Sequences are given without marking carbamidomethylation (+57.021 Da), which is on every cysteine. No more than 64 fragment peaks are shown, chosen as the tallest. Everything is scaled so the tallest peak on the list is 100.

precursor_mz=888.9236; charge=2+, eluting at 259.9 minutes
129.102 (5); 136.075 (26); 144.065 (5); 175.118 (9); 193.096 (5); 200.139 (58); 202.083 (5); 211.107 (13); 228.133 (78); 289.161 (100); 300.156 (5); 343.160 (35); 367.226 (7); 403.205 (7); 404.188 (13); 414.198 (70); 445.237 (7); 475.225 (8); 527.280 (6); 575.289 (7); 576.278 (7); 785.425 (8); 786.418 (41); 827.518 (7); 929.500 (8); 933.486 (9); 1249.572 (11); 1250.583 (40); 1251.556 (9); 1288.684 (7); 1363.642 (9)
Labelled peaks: 175.118 is y1; 200.139 is a2; 211.107 is b2-NH3; 228.133 is b2; 289.161 is y2; 300.156 is LDA internal; 343.160 is b3; 404.188 is y3; 414.198 is b4; 475.225 is y4; 527.280 is b5; 576.278 is y5; 786.418 is y7; 933.486 is y8; 1363.642 is y12
Candidates, best first:
1) NLDAISDDFPITAN(+0.98)NR - fairly confident
PTMs: deamidation on N14
Precursor mass error: +0.0 ppm
Bond coverage: 11 of 15
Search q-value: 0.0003
From protein: T-complex protein 1 subunit epsilon (TRIADDRAFT_37252, B3RQ14)
Location: 148-163
Neutral mass: 1775.833 Da
Order not shown by the fragments: N1-L2, S6-D8, P10-I11

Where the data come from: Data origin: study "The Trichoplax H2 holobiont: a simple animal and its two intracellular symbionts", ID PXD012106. Derived from Trichoplax sp. H2. Experimental condition: material: whole animals. Proteolysis: trypsin. Which instrument and fragmentation? Q Exactive and HCD.